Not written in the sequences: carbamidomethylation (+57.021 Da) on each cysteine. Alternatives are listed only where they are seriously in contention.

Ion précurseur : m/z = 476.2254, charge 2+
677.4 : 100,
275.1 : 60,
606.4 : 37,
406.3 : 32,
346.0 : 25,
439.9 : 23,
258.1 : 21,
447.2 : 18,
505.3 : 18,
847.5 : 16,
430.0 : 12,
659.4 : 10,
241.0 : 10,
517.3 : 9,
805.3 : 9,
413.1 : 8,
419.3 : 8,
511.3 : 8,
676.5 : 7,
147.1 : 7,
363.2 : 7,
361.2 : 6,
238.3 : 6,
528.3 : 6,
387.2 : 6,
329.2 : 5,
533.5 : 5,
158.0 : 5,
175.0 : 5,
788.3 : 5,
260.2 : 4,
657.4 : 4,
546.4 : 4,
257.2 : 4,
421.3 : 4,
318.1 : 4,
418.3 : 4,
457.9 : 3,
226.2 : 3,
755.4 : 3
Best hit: NCATVMQK
Confidence: secure
PTMs: only the fixed ones
Elemental formula: C37H66N12O13S2
Bond coverage: 5 of 7
Matched peaks: 147.1 y1 +K, 406.3 y3 +MQ, 505.3 y4 +V, 606.4 y5 +T, 677.4 y6 +A, 346.0 b3 +NCA, 447.2 b4 +T, 546.4 b5 +V, 805.3 b7 +MQ, 329.2 b3-NH3, 528.3 b5-H2O, 788.3 b7-NH3, 318.1 a3, 258.1 b2-NH3 or y2-NH3, 275.1 b2 or y2, 419.3 y7^2 or a4, 659.4 y6-H2O or b6-H2O

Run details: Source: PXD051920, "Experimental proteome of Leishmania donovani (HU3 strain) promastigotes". Sample origin: Leishmania donovani. Recorded for this sample: strain: HU3; material: promastigote cells; time: mid-logarithmic growth phase; medium: RPMI with 10% fetal bovine serum and hemin. The digest was prepared with trypsin. Mass spectrometer: LTQ Orbitrap Velos. Expect fragment mass errors of up to 0.5 m/z.